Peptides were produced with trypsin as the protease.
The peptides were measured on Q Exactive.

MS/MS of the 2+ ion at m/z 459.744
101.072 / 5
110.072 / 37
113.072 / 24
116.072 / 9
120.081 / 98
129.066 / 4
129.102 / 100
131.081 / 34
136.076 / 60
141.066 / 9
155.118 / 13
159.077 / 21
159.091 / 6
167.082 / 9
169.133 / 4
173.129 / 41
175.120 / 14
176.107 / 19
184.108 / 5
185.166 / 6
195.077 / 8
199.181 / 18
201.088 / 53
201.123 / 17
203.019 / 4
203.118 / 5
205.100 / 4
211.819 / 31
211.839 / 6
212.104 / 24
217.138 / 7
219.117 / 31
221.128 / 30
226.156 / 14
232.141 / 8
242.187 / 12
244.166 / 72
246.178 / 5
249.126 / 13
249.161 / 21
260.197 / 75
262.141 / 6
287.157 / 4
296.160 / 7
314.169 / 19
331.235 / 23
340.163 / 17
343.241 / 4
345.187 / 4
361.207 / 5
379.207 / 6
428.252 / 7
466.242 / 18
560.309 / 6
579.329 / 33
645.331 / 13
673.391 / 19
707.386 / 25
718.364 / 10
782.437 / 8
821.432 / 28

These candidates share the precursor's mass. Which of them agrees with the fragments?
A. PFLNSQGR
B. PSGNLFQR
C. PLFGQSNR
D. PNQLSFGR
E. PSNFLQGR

PNQLSFGR, listed as D. Looking at matched b and y ions, we get 3 for A, 2 for B, 2 for C, 9 for D and 3 for E.

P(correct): 99%
Peak identities: imm. Q 101.07; imm. F 120.08; y1 175.12; a2 184.11; b2-NH3 195.08; b2 212.10; y2 232.14; b3 340.16; y3 379.21; y4 466.24; y5 579.33; y6 707.39; y7 821.43